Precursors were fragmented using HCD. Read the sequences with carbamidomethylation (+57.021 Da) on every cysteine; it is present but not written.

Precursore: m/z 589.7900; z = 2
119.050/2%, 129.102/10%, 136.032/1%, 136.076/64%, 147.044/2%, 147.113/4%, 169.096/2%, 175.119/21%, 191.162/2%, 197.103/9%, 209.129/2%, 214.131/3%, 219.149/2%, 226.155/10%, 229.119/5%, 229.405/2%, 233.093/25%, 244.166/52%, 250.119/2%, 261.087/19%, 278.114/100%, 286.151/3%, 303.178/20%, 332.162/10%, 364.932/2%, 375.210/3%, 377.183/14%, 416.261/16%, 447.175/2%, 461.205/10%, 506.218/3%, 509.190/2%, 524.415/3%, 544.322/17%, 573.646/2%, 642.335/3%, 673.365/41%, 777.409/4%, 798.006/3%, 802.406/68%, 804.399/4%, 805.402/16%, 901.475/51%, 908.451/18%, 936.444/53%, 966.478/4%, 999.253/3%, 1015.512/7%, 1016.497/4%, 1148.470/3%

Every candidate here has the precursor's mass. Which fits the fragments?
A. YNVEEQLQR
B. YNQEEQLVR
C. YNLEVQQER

A

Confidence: 90%
Explained peaks: b2+ 278.114, y6+ 802.406, Y immonium 136.076, y7+ 901.475, y5+ 673.365, y1+ 175.119, y2+ 303.178, b2-NH3+ 261.087, y4+ 544.322, y3+ 416.261, b3+ 377.183, y8+ 1015.512, int VE 229.119, y2-NH3+ 286.151, a2+ 250.119